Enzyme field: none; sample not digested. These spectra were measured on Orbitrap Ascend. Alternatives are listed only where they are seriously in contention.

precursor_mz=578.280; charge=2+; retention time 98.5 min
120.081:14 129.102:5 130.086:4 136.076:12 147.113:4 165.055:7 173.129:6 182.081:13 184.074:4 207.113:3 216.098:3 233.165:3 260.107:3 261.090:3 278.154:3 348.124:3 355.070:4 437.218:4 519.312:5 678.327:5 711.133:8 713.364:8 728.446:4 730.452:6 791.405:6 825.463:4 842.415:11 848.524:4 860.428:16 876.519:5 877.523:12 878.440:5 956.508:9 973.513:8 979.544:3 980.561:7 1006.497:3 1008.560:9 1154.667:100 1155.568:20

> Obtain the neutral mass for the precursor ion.
1154.545 Da [(m/z − 1.00728) × 2].

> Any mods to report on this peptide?
Modifications to report: none.

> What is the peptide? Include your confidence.
KSFEWLSQM
Conf.: confident
Other possibilities: -

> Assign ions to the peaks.
120.081: immonium F; 260.107: y2-H2O; 261.090: y2-NH3; 348.124: y3-NH3; 678.327: b5; 791.405: b6; 860.428: b7-H2O; 878.440: b7; 1006.497: b8